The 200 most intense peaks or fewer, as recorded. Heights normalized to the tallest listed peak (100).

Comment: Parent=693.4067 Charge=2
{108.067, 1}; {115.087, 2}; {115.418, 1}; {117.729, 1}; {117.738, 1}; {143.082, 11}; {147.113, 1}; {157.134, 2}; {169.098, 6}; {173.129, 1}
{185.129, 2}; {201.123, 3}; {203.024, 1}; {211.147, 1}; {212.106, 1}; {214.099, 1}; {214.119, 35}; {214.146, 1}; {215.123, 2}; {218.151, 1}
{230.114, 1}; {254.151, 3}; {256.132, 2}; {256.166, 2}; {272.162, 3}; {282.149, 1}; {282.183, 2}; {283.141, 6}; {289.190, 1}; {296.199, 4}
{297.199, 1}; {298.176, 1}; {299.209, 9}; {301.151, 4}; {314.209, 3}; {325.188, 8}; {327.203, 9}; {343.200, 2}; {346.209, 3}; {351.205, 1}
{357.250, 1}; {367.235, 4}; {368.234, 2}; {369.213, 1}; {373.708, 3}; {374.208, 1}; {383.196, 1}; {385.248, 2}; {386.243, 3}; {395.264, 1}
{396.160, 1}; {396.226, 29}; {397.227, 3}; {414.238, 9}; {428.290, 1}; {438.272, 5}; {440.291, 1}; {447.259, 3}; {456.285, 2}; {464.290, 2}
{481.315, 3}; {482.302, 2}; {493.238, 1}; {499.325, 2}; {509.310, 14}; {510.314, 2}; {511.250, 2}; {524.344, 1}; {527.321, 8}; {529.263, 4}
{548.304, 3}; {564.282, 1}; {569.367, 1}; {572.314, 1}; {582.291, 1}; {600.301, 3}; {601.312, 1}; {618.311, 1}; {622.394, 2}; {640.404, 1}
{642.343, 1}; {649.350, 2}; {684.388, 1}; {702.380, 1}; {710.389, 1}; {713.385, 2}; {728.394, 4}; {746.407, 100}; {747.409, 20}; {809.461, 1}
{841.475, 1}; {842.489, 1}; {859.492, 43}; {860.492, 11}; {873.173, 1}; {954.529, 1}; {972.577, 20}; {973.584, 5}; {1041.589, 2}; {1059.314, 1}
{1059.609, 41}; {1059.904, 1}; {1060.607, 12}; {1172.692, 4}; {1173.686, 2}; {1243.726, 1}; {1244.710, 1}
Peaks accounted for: 147.113 = y1; 218.151 = y2; 289.190 = y3; 346.209 = y4; 447.259 = y5; 548.304 = y6; 649.350 = y7; 746.407 = y8; 373.708 = y8++; 859.492 = y9; 972.577 = y10; 1059.609 = y11; 1172.692 = y12; 1243.726 = y13; 143.082 = b2; 214.119 = b3; 327.203 = b4; 414.238 = b5; 527.321 = b6; 640.404 = b7; 201.123 = y2-NH3; 272.162 = y3-NH3; 728.394 = y8-H2O; 841.475 = y9-H2O; 1041.589 = y11-H2O; 396.226 = b5-H2O; 509.310 = b6-H2O; 622.394 = b7-H2O; 115.087 = a2; 299.209 = a4; 386.243 = a5; 499.325 = a6; 157.134 = internal AL-CO; 185.129 = internal AL; 211.147 = internal IP; 212.106 = internal TGA-H2O; 230.114 = internal TGA; 256.166 = internal AAL; 296.199 = internal LSI-H2O; 301.151 = internal TGAA; 314.209 = internal LSI; 343.200 = internal AALS; 385.248 = internal ALSI; 529.263 = internal PTTTGA; 215.123 = b3 M+1; 374.208 = y8++ M+1; 397.227 = b5-H2O M+1; 510.314 = b6-H2O M+1; 747.409 = y8 M+1; 860.492 = y9 M+1; 973.584 = y10 M+1; 1060.607 = y11 M+1; 1173.686 = y12 M+1
ID: AAALSIIPTTTGAAK 0.99
Mass error: +4.5 ppm
Bonds covered: 13 of 14
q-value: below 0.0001
Order not shown by the fragments: none

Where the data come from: Taxon: Desulfofundulus sp. TPOSR. Conditions of this sample: strain: TPOSR (DSM 110707); genome: GCF_011393055.1; material: cells; treatment: lactate (20 mM) as electron donor; time: mid-exponential phase. Digestion was done with trypsin. Measured on Orbitrap Exploris 480 (HCD).